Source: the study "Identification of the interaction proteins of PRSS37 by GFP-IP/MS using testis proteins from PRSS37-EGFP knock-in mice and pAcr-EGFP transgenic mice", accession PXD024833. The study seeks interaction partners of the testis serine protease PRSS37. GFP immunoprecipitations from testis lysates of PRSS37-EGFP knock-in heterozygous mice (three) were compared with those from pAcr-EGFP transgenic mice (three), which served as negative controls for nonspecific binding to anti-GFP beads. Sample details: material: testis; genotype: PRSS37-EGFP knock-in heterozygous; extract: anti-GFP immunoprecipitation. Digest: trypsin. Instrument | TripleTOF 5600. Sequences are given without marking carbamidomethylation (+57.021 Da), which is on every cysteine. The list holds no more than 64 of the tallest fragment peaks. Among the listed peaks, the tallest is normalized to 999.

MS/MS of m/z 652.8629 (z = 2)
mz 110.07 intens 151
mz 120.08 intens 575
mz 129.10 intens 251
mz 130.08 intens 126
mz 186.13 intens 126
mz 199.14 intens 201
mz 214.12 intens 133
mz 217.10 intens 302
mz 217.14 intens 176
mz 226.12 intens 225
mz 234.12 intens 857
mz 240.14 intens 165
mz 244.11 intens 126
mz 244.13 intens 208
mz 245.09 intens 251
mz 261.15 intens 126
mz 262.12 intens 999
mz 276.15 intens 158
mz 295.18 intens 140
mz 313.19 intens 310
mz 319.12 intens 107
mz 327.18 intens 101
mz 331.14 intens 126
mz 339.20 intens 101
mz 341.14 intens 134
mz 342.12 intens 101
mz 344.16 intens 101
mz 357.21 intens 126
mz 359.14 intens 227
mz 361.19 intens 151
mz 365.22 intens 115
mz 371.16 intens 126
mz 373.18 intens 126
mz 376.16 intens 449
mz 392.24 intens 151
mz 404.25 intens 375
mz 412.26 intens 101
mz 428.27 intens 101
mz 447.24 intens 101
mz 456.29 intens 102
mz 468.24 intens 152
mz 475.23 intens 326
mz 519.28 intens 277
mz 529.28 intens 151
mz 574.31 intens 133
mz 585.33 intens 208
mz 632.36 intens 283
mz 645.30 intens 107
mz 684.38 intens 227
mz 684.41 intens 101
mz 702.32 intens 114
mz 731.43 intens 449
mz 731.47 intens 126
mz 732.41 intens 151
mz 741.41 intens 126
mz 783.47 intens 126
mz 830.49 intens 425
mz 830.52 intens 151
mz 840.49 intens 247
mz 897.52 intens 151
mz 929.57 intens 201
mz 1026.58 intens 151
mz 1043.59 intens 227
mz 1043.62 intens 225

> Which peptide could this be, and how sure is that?
NFNVVVLDKEK
Probability correct: 99%

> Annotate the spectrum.
y2 276.15
y3 404.25
y4 519.28
y5 632.36
y6 731.43
y7 830.49
y8 929.57
y9 1043.62
b2 262.12
b3 376.16
b4 475.23
y1-H2O 129.10
y6-H2O²⁺ 357.21
y8-H2O²⁺ 456.29
y9-NH3 1026.58
b2-H2O 244.11
b2-NH3 245.09
b3-NH3 359.14
a2 234.12
a4 447.24
int. VV 199.14
int. DK 244.13
Imm-F 120.08

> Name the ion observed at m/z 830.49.
The peak at m/z 830.49 is assigned to y7, which represents the last 7 residues (VVLDKEK), charge 1+.

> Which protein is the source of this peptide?
Protein disulfide-isomerase-like protein of the testis (Pdilt, Q9DAN1), residues 393 to 403.

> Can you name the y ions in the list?
y2, y3, y4, y5, y6, y7, y8 and y9.